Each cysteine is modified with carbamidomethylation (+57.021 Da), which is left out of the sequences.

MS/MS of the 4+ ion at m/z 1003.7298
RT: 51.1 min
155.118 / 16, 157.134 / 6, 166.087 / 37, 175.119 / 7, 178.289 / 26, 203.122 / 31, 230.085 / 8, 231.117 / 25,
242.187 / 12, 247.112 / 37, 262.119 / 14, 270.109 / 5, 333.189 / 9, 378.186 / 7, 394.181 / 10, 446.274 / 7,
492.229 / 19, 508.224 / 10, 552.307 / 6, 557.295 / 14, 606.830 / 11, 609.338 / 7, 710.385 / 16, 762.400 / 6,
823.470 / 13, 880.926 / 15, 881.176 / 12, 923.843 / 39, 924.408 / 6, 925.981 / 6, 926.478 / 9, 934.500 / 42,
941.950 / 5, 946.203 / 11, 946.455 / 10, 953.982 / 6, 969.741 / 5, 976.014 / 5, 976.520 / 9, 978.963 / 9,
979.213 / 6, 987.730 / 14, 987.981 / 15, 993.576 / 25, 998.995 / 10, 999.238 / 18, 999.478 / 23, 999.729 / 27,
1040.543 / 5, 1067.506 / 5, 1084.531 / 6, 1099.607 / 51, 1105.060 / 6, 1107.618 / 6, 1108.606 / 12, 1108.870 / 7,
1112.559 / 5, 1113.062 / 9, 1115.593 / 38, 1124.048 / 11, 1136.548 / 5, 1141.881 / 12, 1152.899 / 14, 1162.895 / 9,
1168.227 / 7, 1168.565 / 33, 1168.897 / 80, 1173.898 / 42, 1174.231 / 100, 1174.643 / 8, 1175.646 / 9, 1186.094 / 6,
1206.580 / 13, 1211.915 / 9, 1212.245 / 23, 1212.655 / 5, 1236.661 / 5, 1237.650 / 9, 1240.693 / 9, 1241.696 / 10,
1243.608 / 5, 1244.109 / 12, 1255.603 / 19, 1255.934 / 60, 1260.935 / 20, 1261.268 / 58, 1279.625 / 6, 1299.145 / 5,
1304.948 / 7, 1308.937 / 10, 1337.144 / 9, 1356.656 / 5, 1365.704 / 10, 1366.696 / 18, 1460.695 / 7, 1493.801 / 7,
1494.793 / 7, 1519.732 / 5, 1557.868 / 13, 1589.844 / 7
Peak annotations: 175.119: y1, 333.189: y3, 446.274: y4, 609.338: y5, 710.385: y6, 823.470: y7, 993.576: y9, 1108.606: y10, 1237.650: y11, 1366.696: y12, 1494.793: y13, 926.478: y16++, 976.014: y17++, 1299.145: y22++, 1356.656: y23++, 1084.531: y28+++, 1141.881: y30+++, 1174.231: y31+++, 1212.245: y32+++, 1261.268: y33+++, 946.203: y33++++, 1304.948: y34+++, 978.963: y34++++, 231.117: b2, 378.186: b3, 492.229: b4, 1105.060: y19-NH3++, 1168.565: y20-H2O++, 203.122: a2, 987.730: precursor-CH4SO++++, 999.238: precursor-H2O++++, 999.478: precursor-NH3++++, 270.109: int PGD, 946.455: y33++++ M+1, 976.520: y17++ M+1, 979.213: y34++++ M+1, 987.981: precursor-CH4SO++++ M+1, 999.729: precursor-NH3++++ M+1
Best match: VMFNPGDTITSHDGWQM[Oxidation]QVEEVKEEN[Deamidated]GLLTYIGTR
Match confidence: leaning
Alternative assignments: VM[Oxidation]FNPGDTITSHDGWQMQVEEVKEEN[Deamidated]GLLTYIGTR, doubtful; VMFNPGDTITSHDGW[Oxidation]QMQVEEVKEEN[Deamidated]GLLTYIGTR, doubtful
The peaks do not settle the modification site.
Organism: Escherichia coli
Observed mass: 4010.890 Da

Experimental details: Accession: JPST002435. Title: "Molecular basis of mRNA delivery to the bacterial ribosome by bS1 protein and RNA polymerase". Biological source: Escherichia coli. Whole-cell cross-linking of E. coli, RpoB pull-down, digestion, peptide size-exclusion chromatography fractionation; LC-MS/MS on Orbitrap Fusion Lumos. Recorded for this sample: fraction: peptide SEC fraction 5. Digestion of the proteins employed trypsin. Recorded with HCD fragmentation (instrument: Orbitrap Fusion Lumos).